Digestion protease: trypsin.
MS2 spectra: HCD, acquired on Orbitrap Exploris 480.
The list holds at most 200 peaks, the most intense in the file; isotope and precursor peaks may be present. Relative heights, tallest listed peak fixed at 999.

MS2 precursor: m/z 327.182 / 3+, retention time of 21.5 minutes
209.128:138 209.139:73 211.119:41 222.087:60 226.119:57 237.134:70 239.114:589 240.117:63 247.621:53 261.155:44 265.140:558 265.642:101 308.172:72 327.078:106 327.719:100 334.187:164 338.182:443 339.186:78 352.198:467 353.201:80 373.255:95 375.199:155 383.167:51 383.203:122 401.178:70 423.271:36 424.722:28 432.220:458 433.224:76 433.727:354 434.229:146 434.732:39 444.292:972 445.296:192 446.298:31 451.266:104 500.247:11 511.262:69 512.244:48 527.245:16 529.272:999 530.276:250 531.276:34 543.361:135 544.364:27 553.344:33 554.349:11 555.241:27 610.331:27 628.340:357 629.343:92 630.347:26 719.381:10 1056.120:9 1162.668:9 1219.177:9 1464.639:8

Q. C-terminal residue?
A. Lysine, i.e. K.

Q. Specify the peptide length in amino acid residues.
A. 10 residues.

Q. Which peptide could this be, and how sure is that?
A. ITHVPGGGNK
Confidence: very high
Lower-ranked matches: -

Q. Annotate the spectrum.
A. 261.155: y2, 375.199: y4, 432.220: y5, 529.272: y6, 265.140: y6²⁺, 628.340: y7, 383.203: y8²⁺, 433.727: y9²⁺, 352.198: b3, 451.266: b4, 719.381: b8, 512.244: y6-NH3, 424.722: y9-H2O²⁺, 334.187: b3-H2O, 423.271: a4, 209.139: int. HV-CO, 211.119: int. TH-CO, 237.134: int. HV, 239.114: int. TH, 338.182: int. THV, 383.167: int. PGGGN, 240.117: int. TH M+1, 265.642: y6²⁺ M+1, 339.186: int. THV M+1, 353.201: b3 M+1, 433.224: y5 M+1, 434.229: y9²⁺ M+1, 434.732: y9²⁺ M+2, 530.276: y6 M+1, 531.276: y6 M+2, 629.343: y7 M+1, 630.347: y7 M+2

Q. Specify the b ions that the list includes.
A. b3, b4 and b8.